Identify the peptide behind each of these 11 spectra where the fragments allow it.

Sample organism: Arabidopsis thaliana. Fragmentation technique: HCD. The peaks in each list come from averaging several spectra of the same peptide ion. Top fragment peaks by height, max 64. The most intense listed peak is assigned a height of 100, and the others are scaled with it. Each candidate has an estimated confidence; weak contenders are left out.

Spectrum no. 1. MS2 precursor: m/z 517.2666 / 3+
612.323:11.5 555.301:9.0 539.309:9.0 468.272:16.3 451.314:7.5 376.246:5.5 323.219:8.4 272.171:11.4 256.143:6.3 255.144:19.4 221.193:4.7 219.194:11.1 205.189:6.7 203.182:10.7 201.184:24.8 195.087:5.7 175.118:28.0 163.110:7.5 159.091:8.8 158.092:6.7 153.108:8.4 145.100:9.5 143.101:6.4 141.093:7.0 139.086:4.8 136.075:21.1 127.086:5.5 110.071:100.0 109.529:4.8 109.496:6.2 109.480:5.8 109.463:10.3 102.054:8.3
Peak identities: H immonium 110.071; Y immonium 136.075; y1-NH3 158.092; W immonium 159.091; y1 175.118; int. HG 195.087; y2-NH3 255.144; y2-NH3 13C 256.143; y2 272.171; b1 468.272; b2 539.309; y4 555.301; y5 612.323
Hits:
- [iTRAQ8plex]-YAFDHGPWPR [very strong, 99%]
Formula: C67[13C]7H100N19[15N]O17 | Monoisotopic mass: 1548.7781 Da

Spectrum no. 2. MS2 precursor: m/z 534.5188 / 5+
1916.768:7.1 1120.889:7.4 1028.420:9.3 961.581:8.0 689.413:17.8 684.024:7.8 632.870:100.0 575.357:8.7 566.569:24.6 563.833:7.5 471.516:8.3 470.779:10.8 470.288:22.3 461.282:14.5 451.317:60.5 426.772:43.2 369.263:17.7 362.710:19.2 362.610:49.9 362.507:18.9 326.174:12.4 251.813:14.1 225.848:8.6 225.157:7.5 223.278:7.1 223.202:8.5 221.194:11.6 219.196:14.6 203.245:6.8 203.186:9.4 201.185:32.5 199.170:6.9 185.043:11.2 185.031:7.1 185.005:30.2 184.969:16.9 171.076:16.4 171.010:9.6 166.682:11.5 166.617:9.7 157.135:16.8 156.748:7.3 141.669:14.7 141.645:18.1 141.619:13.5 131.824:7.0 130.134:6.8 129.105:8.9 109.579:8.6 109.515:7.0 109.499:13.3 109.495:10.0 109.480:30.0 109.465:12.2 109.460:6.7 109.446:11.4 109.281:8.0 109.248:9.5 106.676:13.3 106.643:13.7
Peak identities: int. PLD 326.174; b1^2+ 369.263; b2^2+ 426.772; y1 451.317; b3-H2O^2+ 461.282; b3^2+ 470.288; b5^2+ 575.357; b6^2+ 632.870; b7^2+ 689.413
Hits:
- [iTRAQ8plex]-K[iTRAQ8plex]DSPLDIIAINDTGGVK[iTRAQ8plex] [strong, 85%]
Formula: C97[13C]21H202N29[15N]3O36 | Monoisotopic mass: 2667.5575 Da

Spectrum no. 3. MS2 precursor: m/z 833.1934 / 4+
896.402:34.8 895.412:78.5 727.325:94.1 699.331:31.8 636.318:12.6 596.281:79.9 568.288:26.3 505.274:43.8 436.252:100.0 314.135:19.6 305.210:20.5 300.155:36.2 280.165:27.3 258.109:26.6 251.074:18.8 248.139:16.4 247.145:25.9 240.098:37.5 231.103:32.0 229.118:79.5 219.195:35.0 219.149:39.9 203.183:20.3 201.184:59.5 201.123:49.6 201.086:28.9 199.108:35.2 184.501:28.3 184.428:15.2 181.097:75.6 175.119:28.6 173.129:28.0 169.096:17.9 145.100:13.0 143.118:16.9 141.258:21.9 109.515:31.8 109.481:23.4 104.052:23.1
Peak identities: M immonium 104.052; y1 175.119; int. VEA 300.155; tag ion 305.210; b1 436.252; a2 568.288; b2 596.281; a3 699.331; b3 727.325; b5 895.412; b5 13C 896.402
Hits:
- [iTRAQ8plex]-MC[Carbamidomethyl]MPAPTVEQFVEAVTETVLANK[iTRAQ8plex]R [weak, 60%]

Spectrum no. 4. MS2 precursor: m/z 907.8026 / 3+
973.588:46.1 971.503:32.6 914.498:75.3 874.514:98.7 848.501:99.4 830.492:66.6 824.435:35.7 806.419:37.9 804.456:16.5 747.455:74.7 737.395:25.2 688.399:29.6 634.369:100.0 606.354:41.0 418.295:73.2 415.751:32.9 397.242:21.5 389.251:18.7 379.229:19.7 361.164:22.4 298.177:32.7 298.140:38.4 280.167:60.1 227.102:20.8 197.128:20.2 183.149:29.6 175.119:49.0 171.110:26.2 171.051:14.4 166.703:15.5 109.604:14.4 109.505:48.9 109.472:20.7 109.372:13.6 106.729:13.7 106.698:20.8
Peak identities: y1 175.119; int. PVT-H2O 280.167; int. PVT 298.177; int. TVVP 397.242; b1 418.295; b3 606.354; b4 737.395; b5-H2O 806.419; b5 824.435; y8 874.514; b6 971.503; y9 973.588
Hits:
- [iTRAQ8plex]-LGMMSFFEEDGTVVPVTVVGFR [strong, 90%]
Formula: C117[13C]7H193N28[15N]O35S2 | Monoisotopic mass: 2720.3861 Da

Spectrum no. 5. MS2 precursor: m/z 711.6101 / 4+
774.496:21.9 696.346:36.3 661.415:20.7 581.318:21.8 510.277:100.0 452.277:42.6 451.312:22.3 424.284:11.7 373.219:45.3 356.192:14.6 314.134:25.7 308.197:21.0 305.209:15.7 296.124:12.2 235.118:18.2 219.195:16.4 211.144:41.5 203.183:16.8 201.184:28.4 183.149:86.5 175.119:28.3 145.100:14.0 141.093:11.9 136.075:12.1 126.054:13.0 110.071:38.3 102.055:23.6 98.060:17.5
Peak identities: E immonium 102.055; H immonium 110.071; y1 175.119; int. LP-CO 183.149; int. LP 211.144; int. HP 235.118; tag ion 305.209; int. LPP 308.197; y3-NH3 356.192; y3 373.219; a1 424.284; b1 452.277; y4 510.277; b2 581.318; b3 696.346
Hits:
- [iTRAQ8plex]-FEDQEGLPPIMTSLEVQDHPTR [strong, 90%]
Formula: C117[13C]7H195N32[15N]O41S | Monoisotopic mass: 2842.4114 Da

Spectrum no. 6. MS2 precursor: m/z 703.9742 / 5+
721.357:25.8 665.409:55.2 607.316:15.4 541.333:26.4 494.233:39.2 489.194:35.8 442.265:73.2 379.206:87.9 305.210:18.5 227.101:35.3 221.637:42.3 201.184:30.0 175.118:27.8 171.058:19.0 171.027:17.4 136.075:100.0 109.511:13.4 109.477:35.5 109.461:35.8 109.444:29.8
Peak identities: Y immonium 136.075; y1 175.118; b1^2+ 221.637; int. PE 227.101; tag ion 305.210; y3 379.206; b1 442.265; int. PEFD 489.194; y4 494.233; b2 541.333; y5 607.316; b6^2+ 665.409; y6 721.357
Hits:
- [iTRAQ8plex]-HVLGWK[iTRAQ8plex]PEFDLVEGLTDSYNLDFGR [strong, 90%]
Formula: C148[13C]14H243N39[15N]2O46 | Monoisotopic mass: 3514.8346 Da

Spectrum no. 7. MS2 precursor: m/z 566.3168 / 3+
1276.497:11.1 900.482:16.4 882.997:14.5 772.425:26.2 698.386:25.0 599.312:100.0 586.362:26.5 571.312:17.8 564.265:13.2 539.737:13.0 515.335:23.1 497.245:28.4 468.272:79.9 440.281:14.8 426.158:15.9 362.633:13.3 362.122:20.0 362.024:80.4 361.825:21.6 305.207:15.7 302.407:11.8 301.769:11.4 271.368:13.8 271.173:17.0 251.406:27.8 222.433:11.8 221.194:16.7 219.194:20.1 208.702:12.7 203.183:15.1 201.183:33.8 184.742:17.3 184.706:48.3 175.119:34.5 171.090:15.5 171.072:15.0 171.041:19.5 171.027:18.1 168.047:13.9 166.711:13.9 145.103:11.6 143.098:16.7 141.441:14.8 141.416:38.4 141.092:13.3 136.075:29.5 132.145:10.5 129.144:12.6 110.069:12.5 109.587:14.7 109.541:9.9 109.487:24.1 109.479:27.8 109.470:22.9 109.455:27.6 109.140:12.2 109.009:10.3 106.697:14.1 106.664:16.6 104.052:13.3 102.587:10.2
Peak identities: M immonium 104.052; Y immonium 136.075; y1 175.119; y2-NH3 271.173; tag ion 305.207; a1 440.281; b1 468.272; a2 571.312; y6 586.362; b2 599.312; b3 698.386; y8 772.425; y9 900.482
Hits:
- [iTRAQ8plex]-YMVVQGEAGAVIR [very strong, 99%]
Formula: C68[13C]7H125N20[15N]O21S | Monoisotopic mass: 1695.9285 Da

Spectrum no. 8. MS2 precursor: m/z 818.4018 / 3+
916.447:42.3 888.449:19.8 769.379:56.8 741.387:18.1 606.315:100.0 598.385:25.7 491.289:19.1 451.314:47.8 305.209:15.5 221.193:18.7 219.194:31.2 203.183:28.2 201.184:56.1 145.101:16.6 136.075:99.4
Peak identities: Y immonium 136.075; tag ion 305.209; y1 451.314; b1 491.289; y2 598.385; b2 606.315; a3 741.387; b3 769.379; a4 888.449; b4 916.447
Hits:
- [iTRAQ8plex]-WDYFYDQGAEEFFK[iTRAQ8plex] [strong, 90%]
Formula: C104[13C]14H157N23[15N]2O32 | Monoisotopic mass: 2452.1837 Da

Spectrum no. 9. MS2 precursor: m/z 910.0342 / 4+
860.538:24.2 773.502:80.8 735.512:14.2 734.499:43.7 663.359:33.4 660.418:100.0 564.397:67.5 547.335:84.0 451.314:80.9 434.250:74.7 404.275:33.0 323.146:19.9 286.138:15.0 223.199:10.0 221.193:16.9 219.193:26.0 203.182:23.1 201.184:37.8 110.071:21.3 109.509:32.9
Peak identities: H immonium 110.071; int. AVD 286.138; int. ANH 323.146; b1 434.250; y1 451.314; b2 547.335; y2 564.397; b3 660.418; y4 734.499; y4 13C 735.512; b4 773.502; b5 860.538
Hits:
- [iTRAQ8plex]-EIILSTNSGQIGVLANHAPIATAVDIGILK[iTRAQ8plex] [strong, 90%]
Formula: C149[13C]14H278N42[15N]2O48 | Monoisotopic mass: 3636.1076 Da

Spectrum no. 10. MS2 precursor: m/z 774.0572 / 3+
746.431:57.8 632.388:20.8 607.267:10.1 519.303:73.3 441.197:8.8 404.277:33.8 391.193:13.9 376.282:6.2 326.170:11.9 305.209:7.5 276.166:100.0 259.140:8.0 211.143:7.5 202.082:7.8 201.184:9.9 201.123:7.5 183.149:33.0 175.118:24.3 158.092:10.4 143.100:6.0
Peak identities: y1-NH3 158.092; y1 175.118; int. PL-CO 183.149; int. NS 202.082; int. PL 211.143; y2-NH3 259.140; y2 276.166; tag ion 305.209; int. PLD 326.170; a1 376.282; y3 391.193; b1 404.277; int. PLDD 441.197; b2 519.303; y5 607.267; b3 632.388; b4 746.431
Hits:
- [iTRAQ8plex]-VDLNVPLDDNSNITDDTR [strong, 90%]
Formula: C89[13C]7H158N27[15N]O38 | Monoisotopic mass: 2319.1497 Da

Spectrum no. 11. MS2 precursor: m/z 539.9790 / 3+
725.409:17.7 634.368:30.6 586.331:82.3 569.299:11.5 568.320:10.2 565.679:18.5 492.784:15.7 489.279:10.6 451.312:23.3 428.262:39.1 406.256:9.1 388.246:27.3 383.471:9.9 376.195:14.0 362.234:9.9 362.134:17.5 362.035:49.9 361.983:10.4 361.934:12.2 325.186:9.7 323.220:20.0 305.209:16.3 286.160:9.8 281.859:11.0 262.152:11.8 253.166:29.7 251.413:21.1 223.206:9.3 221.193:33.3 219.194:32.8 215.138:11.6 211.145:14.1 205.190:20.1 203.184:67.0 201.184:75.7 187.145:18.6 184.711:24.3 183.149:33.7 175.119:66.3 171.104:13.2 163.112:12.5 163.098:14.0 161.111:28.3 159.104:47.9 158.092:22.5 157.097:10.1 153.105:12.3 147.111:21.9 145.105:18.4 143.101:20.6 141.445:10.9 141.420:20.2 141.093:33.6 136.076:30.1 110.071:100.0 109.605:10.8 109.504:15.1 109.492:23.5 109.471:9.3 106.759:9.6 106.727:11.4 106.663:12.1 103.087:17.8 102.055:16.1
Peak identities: E immonium 102.055; y1-NH3 158.092; y1 175.119; y2 262.152; tag ion 305.209; int. PIN 325.186; y3 376.195; b1 406.256; y7^2+ 428.262; y4 489.279; y8^2+ 492.784; y5-H2O 568.320; y5-NH3 569.299; y5 586.331; b3 634.368; y6-NH3 725.409
Hits:
- [iTRAQ8plex]-TLDEIRPINSR [very strong, 99%]
Formula: C62[13C]7H120N21[15N]O22 | Monoisotopic mass: 1616.9153 Da